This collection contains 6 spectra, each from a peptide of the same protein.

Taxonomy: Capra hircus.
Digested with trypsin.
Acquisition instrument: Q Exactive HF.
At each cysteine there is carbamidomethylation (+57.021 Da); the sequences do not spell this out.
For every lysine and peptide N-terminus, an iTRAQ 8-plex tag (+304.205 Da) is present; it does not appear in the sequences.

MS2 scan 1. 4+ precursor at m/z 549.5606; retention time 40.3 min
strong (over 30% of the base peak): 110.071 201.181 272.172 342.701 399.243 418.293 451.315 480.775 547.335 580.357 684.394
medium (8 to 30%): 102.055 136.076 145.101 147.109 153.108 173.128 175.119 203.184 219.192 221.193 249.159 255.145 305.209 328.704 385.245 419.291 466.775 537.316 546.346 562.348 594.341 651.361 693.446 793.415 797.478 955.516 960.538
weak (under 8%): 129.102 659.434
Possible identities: {"LEHLYLNNNSIEK": 0.99}
Fragment matches: Imm-E at 102.06 | Imm-H at 110.07 | Imm-Y at 136.08 | whole tag at 305.21 | b3++ at 342.70 | b4++ at 399.24 | b1 at 418.29 | y1 at 451.32 | b5++ at 480.78 | b6++ at 537.32 | b2 at 547.34 | y2-H2O at 562.35 | y2 at 580.36 | b7++ at 594.34 | b8++ at 651.36 | b3 at 684.39 | y3 at 693.45 | b4 at 797.48 | b5 at 960.54

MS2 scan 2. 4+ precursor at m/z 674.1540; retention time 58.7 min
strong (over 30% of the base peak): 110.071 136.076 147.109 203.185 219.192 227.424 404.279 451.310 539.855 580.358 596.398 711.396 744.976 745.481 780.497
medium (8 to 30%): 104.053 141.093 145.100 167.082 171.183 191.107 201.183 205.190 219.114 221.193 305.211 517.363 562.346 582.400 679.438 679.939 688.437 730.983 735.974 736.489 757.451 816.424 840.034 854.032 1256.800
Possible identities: {"VLEKLPSLAFLYMEK": 0.99}
Fragment matches: Imm-M at 104.05 | Imm-Y at 136.08 | whole tag at 305.21 | b1 at 404.28 | y1 at 451.31 | b2 at 517.36 | b4++ at 539.86 | y2-H2O at 562.35 | y2 at 580.36 | b5++ at 596.40 | b7-H2O++ at 679.44 | b7-H2O++ isotope at 679.94 | b7++ at 688.44 | y3 at 711.40 | b8-H2O++ at 735.97 | b8++ at 744.98 | b8++ isotope at 745.48 | b9++ at 780.50 | b10++ at 854.03

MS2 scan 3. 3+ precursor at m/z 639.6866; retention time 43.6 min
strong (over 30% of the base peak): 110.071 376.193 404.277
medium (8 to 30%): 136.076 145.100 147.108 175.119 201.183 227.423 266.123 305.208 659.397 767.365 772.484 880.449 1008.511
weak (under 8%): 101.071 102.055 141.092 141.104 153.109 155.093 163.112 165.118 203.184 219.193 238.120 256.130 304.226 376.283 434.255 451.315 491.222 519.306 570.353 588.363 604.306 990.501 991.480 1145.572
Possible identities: {"VPSAIHQLYLDSNR": 0.99}
Fragment matches: Imm-Q at 101.07 | Imm-H at 110.07 | Imm-Y at 136.08 | y1 at 175.12 | internal PSA-H2O at 238.12 | internal PSA at 256.13 | internal HQ at 266.12 | y3 at 376.19 | a1 at 376.28 | b1 at 404.28 | y4 at 491.22 | b7++ at 519.31 | b3-H2O at 570.35 | b3 at 588.36 | y5 at 604.31 | b4 at 659.40 | y6 at 767.37 | b5 at 772.48 | y7 at 880.45 | y8-H2O at 990.50 | y8-NH3 at 991.48 | y8 at 1008.51 | y9 at 1145.57

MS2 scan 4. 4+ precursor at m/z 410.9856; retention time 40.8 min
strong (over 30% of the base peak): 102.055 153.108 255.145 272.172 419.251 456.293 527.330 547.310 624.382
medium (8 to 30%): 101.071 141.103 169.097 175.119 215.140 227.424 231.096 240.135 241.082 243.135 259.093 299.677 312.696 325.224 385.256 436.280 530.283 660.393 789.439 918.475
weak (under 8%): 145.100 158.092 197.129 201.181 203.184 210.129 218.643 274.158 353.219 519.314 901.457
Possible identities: {"NQLEEVPAALPR": 0.99}
Fragment matches: Imm-Q at 101.07 | Imm-E at 102.06 | internal PA-CO at 141.10 | y1-NH3 at 158.09 | internal PA at 169.10 | y1 at 175.12 | internal VP at 197.13 | internal LE-CO at 215.14 | internal EE-CO at 231.10 | internal PAA at 240.14 | internal EE-H2O at 241.08 | internal LE at 243.14 | y2-NH3 at 255.15 | internal EE at 259.09 | y2 at 272.17 | y6++ at 312.70 | internal PAAL at 353.22 | y3 at 385.26 | b1 at 419.25 | y4 at 456.29 | a2 at 519.31 | y5 at 527.33 | b2-NH3 at 530.28 | b2 at 547.31 | y6 at 624.38 | b3 at 660.39 | b4 at 789.44 | b5-NH3 at 901.46 | b5 at 918.48

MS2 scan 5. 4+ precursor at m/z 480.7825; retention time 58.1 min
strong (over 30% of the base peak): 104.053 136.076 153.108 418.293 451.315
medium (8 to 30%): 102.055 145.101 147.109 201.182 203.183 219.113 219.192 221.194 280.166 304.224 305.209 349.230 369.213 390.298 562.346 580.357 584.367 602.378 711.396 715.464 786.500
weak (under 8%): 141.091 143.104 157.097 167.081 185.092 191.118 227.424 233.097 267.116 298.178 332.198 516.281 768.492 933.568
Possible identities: {"LPSLAFLYMEK": 0.99}
Fragment matches: Imm-E at 102.06 | Imm-M at 104.05 | Imm-Y at 136.08 | internal PS-CO at 157.10 | internal PS-H2O at 167.08 | internal PS at 185.09 | internal AF-CO at 191.12 | internal AF at 219.11 | whole tag at 305.21 | internal PSLA at 369.21 | a1 at 390.30 | b1 at 418.29 | y1 at 451.32 | internal PSLAF at 516.28 | y2-H2O at 562.35 | y2 at 580.36 | b3-H2O at 584.37 | b3 at 602.38 | y3 at 711.40 | b4 at 715.46 | b5-H2O at 768.49 | b5 at 786.50 | b6 at 933.57

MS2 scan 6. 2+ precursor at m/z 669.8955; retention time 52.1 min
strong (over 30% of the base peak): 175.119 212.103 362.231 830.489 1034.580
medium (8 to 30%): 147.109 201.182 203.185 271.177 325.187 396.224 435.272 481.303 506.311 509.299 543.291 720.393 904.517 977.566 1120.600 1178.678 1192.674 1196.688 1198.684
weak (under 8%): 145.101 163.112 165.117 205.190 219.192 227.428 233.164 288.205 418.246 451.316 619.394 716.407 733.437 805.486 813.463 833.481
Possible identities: {"GFPNLAFIR": 0.99}
Fragment matches: y1 at 175.12 | internal PN at 212.10 | y2-NH3 at 271.18 | y2 at 288.21 | internal PNL at 325.19 | b1 at 362.23 | internal PNLA at 396.22 | y3-NH3 at 418.25 | y3 at 435.27 | a2 at 481.30 | y4 at 506.31 | b2 at 509.30 | internal PNLAF at 543.29 | y5 at 619.39 | y6-NH3 at 716.41 | b4 at 720.39 | y6 at 733.44 | a5 at 805.49 | y7-NH3 at 813.46 | y7 at 830.49 | b5 at 833.48 | b6 at 904.52 | y8 at 977.57 | b7-NH3 at 1034.58

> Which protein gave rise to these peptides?
Proline and arginine rich end leucine rich repeat protein (PRELP, A0A8C2R371).

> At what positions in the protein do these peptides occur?
VLEKLPSLAFLYMEK (143-157), LPSLAFLYMEK (147-157), NQLEEVPAALPR (158-169), VPSAIHQLYLDSNR (281-294), GFPNLAFIR (305-313), LEHLYLNNNSIEK (354-366).

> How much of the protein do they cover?
15% (63 of 423 residues).